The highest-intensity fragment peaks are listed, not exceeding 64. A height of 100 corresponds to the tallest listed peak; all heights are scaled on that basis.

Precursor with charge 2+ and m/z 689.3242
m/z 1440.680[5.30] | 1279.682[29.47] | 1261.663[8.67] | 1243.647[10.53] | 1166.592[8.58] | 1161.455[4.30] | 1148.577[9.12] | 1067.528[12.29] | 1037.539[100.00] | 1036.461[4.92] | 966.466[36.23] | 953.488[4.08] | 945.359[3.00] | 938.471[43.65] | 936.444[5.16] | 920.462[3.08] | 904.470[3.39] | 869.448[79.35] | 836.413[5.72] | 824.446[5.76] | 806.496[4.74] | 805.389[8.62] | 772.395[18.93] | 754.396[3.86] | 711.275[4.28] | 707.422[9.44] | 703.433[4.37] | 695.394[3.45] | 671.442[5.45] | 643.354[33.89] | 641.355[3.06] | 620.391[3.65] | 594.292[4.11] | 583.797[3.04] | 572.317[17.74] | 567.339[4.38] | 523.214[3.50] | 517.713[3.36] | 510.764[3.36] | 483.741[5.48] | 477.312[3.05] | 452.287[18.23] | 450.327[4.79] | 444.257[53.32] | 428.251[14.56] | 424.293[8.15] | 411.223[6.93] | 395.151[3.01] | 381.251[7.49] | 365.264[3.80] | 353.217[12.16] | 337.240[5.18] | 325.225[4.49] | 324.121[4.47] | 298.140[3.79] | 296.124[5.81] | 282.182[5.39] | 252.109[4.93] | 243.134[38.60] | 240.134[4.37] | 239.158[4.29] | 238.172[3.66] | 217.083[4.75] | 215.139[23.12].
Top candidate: LEVS(+79.97)PEAQPTAR
Estimated confidence: near certain, 99%
PTMs: phosphorylation on S4; Molecular formula: C55H93N16O23P; Calculated mass: 1376.6337 Da; Mass error: +0.1 ppm; Explained intensity: 56%; Backbone bonds with an ion: 6 of 11; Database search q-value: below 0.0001; Protein match: Rab11 family-interacting protein 1 (RAB11FIP1, Q6WKZ4); Precursor neutral mass: 1376.634 Da; Order not shown by the fragments: L1-E2, V3-S4, P9-R12
Identified fragments: 1037.539 is y10-H3PO4; 869.448 is y8; 444.257 is y4; 938.471 is y9-H3PO4; 243.134 is b2; 643.354 is y6; 215.139 is a2; 772.395 is y7; 572.317 is y5; 1166.592 is y11-H3PO4; 411.223 is b4-H3PO4; 836.413 is b8-H3PO4; 298.140 is internal-PEA; 583.797 is y11-H3PO4(2+)

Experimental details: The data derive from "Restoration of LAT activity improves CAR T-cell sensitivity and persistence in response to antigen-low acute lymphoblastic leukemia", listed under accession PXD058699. Taxonomy: Homo sapiens. The peptides come from proteins digested with trypsin. The data come from Q Exactive HF-X. Fragment peaks have been charge-reduced to 1+ wherever their charge could be determined.